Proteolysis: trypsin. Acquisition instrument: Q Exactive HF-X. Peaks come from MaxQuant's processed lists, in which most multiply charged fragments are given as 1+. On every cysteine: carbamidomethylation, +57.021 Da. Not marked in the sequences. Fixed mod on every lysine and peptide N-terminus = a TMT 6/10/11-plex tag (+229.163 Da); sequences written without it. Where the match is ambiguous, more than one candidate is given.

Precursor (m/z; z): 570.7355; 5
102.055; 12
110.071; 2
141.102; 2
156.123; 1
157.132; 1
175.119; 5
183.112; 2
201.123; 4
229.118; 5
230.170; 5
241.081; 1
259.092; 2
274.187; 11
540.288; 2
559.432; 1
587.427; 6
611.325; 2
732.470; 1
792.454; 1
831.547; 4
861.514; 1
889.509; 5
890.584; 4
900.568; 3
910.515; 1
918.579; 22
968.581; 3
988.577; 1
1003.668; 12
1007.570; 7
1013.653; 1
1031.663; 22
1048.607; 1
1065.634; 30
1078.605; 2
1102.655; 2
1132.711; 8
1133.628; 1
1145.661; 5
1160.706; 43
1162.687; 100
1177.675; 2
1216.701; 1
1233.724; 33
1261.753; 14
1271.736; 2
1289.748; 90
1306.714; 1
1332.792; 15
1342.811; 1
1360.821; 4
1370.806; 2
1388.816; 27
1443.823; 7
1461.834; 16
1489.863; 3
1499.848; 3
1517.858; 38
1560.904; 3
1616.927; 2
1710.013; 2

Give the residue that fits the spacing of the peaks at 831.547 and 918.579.
That is a gap of 87.032, so it matches serine (S) (residue mass 87.032).

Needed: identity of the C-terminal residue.
Arginine [R].

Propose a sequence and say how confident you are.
{"KPFSIEEVEVAPPKAHEVR": 0.99}

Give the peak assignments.
102.06 Imm-E, 110.07 Imm-H, 175.12 y1, 183.11 internal-SI-H2O, 201.12 internal-SI, 229.12 internal-EV, 230.17 tag ion, 241.08 internal-EE-H2O, 259.09 internal-EE, 274.19 y2, 540.29 y4, 559.43 a1, 587.43 b1, 611.33 y5, 792.45 internal-PKAHE, 831.55 b3, 889.51 internal-PPKAHE, 890.58 a4, 900.57 b4-H2O, 918.58 b4, 968.58 y6, 1003.67 a5, 1013.65 b5-H2O, 1031.66 b5, 1048.61 y7-NH3, 1065.63 y7, 1132.71 a6, 1145.66 y8-NH3, 1160.71 b6, 1162.69 y8, 1216.70 y9-NH3, 1233.72 y9, 1261.75 a7, 1271.74 b7-H2O, 1289.75 b7, 1332.79 y10, 1360.82 a8, 1370.81 b8-H2O, 1388.82 b8, 1443.82 y11-H2O, 1461.83 y11, 1489.86 a9, 1499.85 b9-H2O, 1517.86 b9, 1560.90 y12, 1616.93 b10